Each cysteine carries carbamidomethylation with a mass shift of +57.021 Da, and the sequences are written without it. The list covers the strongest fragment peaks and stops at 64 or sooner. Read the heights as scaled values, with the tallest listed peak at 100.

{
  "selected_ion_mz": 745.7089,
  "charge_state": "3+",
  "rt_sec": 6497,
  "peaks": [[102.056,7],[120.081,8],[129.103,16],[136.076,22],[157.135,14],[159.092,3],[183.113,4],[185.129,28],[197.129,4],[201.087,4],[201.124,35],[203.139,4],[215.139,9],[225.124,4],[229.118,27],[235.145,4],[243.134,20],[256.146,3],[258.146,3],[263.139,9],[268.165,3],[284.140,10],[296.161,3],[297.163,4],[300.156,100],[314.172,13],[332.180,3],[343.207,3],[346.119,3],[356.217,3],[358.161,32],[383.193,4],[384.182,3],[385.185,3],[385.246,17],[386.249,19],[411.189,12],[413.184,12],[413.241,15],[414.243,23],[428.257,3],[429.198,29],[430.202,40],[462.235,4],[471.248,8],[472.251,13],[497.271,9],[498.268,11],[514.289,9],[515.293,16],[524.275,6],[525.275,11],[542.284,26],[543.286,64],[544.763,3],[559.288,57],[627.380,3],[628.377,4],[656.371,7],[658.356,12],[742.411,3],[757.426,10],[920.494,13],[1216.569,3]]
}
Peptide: KLGQSLDCNAEVYVVPWEK
Reliability: 0.99
Monoisotopic mass: 2234.1042 Da | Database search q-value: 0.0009 | Protein match: Kininogen-1 (KNG1, P01042) | Residues: 344-362 | Taxon: Homo sapiens | Measured neutral mass: 2234.105 Da | Residues whose order the peaks leave open: K1-L6, C8-E11, W17-K19
Fragment matches: Imm-E at 102.06; y1-H2O at 129.10; Imm-Y at 136.08; Imm-W at 159.09; y2-H2O at 258.15; y3 at 462.24; b5-NH3 at 497.27; y4 at 559.29; b6 at 627.38; y5 at 658.36; b7 at 742.41; y6 at 757.43; y7 at 920.49; b11 at 1216.57

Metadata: Sample source (organism): Homo sapiens. Recorded for this sample: material: brain tumor tissue; clinical group: meningioma. Enzyme used for proteolysis: trypsin. Measured on Q Exactive (HCD).